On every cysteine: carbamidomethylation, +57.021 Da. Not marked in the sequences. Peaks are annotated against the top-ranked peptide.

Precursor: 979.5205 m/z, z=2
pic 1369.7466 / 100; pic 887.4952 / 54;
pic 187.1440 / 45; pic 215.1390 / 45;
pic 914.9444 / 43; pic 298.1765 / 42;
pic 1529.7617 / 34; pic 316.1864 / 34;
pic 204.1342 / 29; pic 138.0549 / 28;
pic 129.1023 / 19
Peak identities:
y8	887.4952
y13	1369.7466
y14	1529.7617
b2	215.1390
b3	316.1864
b3-H2O	298.1765
a2	187.1440
Candidates:
1. TLTICPGSIQPLSSQSLR (confidence 90%)
Mods: only the fixed ones; Error: -1.9 ppm; Explained intensity: 75%; Bonds covered: 5 of 17; Protein: Chondroitin sulfate proteoglycan 4 (CSPG4, F6T201); Taxon: Equus caballus; Order taken from the database: T1-L2, P6-Q10, P11-R18

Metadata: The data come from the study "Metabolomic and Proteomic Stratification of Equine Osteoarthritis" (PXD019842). Derived from Equus caballus. The protein sample was treated with trypsin for digestion. Instrument = Q Exactive.